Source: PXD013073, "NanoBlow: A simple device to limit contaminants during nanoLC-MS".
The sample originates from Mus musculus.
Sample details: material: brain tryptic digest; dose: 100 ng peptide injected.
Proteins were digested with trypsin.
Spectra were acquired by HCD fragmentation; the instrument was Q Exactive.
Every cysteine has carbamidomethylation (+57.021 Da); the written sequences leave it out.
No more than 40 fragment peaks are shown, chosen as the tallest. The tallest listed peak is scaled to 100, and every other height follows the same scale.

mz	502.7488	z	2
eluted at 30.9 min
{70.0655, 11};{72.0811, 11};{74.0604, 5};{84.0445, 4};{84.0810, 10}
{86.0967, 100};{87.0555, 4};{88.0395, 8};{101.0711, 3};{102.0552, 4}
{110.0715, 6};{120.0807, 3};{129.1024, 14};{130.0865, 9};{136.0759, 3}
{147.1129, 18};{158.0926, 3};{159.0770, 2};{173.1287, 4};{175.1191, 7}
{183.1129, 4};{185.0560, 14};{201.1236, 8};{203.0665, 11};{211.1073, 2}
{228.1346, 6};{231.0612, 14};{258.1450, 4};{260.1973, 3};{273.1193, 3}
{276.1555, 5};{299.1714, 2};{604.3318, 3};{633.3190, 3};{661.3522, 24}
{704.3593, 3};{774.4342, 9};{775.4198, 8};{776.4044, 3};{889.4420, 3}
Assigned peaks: 147.1129 y1+ +K, 276.1555 y2+ +E, 604.3318 y5+ +NTL, 661.3522 y6+ +G, 774.4342 y7+ +L, 231.0612 b2+ +DD, 129.1024 y1-H2O+, 130.0865 y1-NH3+, 258.1450 y2-H2O+, 88.0395 a1+, 203.0665 a2+, 273.1193 internal GNT, 74.0604 T immonium, 84.0445 E-H2O immonium, 84.0810 K-NH3 immonium, 86.0967 L/I immonium, 87.0555 N immonium, 102.0552 E immonium
Proposed peptide: DDLGNTLEK - firm
Chemical formula: C41H69N11O18; Calculated monoisotopic mass: 1003.4822 Da; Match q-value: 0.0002; Taxon: Mus musculus; Measured neutral mass: 1003.483 Da; Order taken from the database: N5-L7